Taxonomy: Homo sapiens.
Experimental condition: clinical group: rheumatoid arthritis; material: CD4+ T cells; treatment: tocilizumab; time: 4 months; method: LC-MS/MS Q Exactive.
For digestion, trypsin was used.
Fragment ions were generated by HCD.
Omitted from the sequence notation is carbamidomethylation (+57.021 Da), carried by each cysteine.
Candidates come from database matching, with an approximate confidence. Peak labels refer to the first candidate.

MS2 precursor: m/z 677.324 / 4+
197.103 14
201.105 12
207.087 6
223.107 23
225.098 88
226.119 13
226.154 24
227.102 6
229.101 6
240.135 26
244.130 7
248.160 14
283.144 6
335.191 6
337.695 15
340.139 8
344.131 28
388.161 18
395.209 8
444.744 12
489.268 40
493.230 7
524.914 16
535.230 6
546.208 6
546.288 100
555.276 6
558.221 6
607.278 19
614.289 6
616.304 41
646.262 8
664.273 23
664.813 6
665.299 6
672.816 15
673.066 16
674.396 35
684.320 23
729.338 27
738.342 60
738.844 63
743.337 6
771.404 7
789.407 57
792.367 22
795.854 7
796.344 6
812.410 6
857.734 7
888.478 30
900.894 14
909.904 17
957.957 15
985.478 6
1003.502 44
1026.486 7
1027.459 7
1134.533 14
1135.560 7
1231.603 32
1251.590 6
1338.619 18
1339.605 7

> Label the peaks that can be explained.
ion	m/z
y(2)	248.160
y(3)	335.191
y(5)	489.268
y(6)	546.288
y(7)++	337.695
y(8)	789.407
y(8)++	395.209
y(9)	888.478
y(9)++	444.744
y(10)	1003.502
y(11)	1134.533
y(15)++	795.854
y(18)++	957.957
b(2)	225.098
b(3)	388.161
b(4)	535.230
b(5)	664.273
b(6)	792.367
b(10)	1231.603
b(10)++	616.304
b(12)++	738.342
b(13)+++	524.914
b(15)++	909.904
y(8)-H2O	771.404
b(2)-H2O	207.087
b(5)-H2O	646.262
b(11)-H2O++	664.813
b(12)-H2O++	729.338
b(15)-H2O++	900.894
a(2)	197.103
parent-H2O++++	672.816
parent-NH3++++	673.066
int PM-CO	201.105
int KP	226.154
int EP	227.102
int PM	229.101
int DK	244.130
int PKVDD	555.276
int PMDVD	558.221
int PKVDDE	684.320
b(12)++ isotope	738.844

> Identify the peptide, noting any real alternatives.
1. HSYFEKPKVDDEPMDVDKGPGSTK [confident]